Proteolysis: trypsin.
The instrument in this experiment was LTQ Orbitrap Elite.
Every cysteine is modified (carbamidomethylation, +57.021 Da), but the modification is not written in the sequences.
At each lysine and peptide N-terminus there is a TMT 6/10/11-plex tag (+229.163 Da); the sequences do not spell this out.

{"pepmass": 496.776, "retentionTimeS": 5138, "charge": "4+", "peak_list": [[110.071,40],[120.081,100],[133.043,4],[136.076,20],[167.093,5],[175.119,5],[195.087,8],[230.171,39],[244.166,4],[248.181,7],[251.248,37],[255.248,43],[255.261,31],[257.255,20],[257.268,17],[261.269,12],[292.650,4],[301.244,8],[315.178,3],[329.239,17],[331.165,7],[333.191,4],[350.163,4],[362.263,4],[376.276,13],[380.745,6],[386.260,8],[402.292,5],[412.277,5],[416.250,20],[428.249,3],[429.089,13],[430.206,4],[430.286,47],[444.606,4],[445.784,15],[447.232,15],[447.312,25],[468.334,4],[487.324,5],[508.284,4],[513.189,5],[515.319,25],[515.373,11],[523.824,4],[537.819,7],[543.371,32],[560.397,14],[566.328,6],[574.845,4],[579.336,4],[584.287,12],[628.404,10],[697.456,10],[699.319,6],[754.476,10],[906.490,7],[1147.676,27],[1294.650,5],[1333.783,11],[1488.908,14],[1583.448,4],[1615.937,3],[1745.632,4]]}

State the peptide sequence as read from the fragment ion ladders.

At charge 4+, a precursor m/z of 496.776 gives a neutral mass of 1983.075 Da.

y series (read from the C-terminus; start 19.018, water plus a proton):
y1 376.276: +357.258 = K(+229.16)
y2 447.312: +71.036 = A
y3 560.397: +113.085 = L/I
y4 697.456: +137.059 = H
y5 754.476: +57.020 = G
y 1294.650: +540.174 = a gap of unknown composition
Interval from the last y ion to the full peptide (MH+): 689.43 = a gap of unknown composition

The b-ion series, read from the N-terminus, with a start of 1.007 (one proton):
b1 329.239: +328.232 = V with the terminal +229.16
b2 430.286: +101.047 = T
b3 543.371: +113.085 = L/I

Given the precursor mass, the b ion at 543.371 and the y ion at 1294.650 break bonds that are 147.07 apart: F

Partial sequence: VTLF[gap 540.174]GHLAK. Leu and Ile weigh the same, so both are written L.

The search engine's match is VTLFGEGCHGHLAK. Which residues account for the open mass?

GEGC(cam)H accounts for the 540.174 gap (calc. 540.175).
Whole peptide: calculated 1983.077 Da, measured 1983.075.

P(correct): 99%
Ions assigned: 110.071 Imm-H, 120.081 Imm-F, 133.043 Imm-C(cam), 230.171 intact tag, 301.244 a1, 329.239 b1, 376.276 y1, 402.292 a2, 412.277 b2-H2O, 430.286 b2, 447.312 y2, 515.373 a3, 543.371 b3, 560.397 y3, 697.456 y4, 754.476 y5, 1294.650 y10
Probably mixed in: WVIYDHNTGR, 3+, precursor 497.26. Ions: 175.119 y1, 333.191 y3, 447.232 y4, 515.319 b2, 584.287 y5, 628.404 b3, 699.319 y6, 906.490 b5